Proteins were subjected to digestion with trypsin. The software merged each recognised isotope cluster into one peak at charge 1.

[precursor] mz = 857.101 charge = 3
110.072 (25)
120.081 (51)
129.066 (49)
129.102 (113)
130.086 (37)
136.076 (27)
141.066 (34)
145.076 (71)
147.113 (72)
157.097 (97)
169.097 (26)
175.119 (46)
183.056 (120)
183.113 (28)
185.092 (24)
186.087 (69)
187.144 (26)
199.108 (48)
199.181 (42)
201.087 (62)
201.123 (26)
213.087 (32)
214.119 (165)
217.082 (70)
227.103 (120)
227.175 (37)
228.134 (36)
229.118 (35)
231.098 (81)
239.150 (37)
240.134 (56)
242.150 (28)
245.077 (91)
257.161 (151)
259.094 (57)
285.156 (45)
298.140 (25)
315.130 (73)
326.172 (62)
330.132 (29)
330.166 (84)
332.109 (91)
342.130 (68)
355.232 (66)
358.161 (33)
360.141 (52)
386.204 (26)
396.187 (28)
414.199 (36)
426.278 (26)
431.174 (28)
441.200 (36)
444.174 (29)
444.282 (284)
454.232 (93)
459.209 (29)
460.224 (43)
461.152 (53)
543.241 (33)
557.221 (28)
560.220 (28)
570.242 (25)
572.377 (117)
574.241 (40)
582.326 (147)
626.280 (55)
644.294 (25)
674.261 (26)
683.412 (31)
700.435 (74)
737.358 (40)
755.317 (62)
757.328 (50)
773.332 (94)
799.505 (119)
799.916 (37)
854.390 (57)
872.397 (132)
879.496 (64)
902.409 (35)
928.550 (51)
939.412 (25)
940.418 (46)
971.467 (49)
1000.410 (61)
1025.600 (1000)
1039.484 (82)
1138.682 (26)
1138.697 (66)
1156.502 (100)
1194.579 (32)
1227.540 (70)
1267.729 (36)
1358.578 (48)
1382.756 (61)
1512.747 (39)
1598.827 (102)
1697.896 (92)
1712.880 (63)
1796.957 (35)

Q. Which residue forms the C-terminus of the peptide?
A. Lysine (K).

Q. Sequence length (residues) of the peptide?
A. Peptide length = 24 residues.

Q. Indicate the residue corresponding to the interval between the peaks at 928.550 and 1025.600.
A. The residue mass of proline (P) is 97.053, which matches the gap of 97.050.

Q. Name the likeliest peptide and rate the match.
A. VGGAEETEVVSEDELPEVQKPSIK
Reliability: 0.99

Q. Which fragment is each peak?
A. [(129.066, "internal-GA"), (129.102, "a2"), (130.086, "y1-17"), (147.113, "y1"), (157.097, "b2"), (183.113, "internal-SI-18"), (185.092, "internal-PS"), (186.087, "internal-GGA"), (199.108, "internal-PE-28"), (201.087, "internal-AE"), (201.123, "internal-SI"), (213.087, "internal-ET-18"), (214.119, "b3"), (217.082, "internal-SE"), (227.103, "internal-PE"), (228.134, "internal-VQ"), (229.118, "internal-EV"), (231.098, "internal-ET"), (245.077, "internal-ED"), (257.161, "a4"), (259.094, "internal-EE"), (285.156, "b4"), (315.130, "internal-GGAE"), (326.172, "internal-PEV"), (330.132, "internal-AEE"), (330.166, "internal-TEV"), (332.109, "internal-SED"), (342.130, "internal-EET-18"), (358.161, "internal-DEL"), (360.141, "internal-EET"), (386.204, "a5"), (396.187, "b5-18"), (414.199, "b5"), (444.282, "y4"), (454.232, "internal-PEVQ"), (459.209, "internal-ETEV"), (461.152, "internal-SEDE"), (543.241, "b6"), (572.377, "y5"), (582.326, "internal-PEVQK"), (626.280, "b7-18"), (644.294, "b7"), (683.412, "y6-17"), (700.435, "y6"), (755.317, "b8-18"), (773.332, "b8"), (799.505, "y7"), (799.916, "y14^2"), (854.390, "b9-18"), (872.397, "b9"), (928.550, "y8"), (971.467, "b10"), (1025.600, "y9"), (1138.682, "y10"), (1267.729, "y11"), (1382.756, "y12"), (1598.827, "y14"), (1697.896, "y15"), (1796.957, "y16")]

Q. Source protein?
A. Pre-mRNA-processing factor 39 isoform X1 (LOC118275482, A0A9R0EPN1, Spodoptera frugiperda), residues 246 to 269 (other genes whose proteins hold it: 1).

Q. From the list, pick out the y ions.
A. y1, y4, y5, y6, y7, y8, y9, y10, y11, y12, y14, y15 and y16.

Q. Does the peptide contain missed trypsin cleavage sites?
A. No missed sites.

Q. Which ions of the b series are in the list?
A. b2, b3, b4, b5, b6, b7, b8, b9 and b10.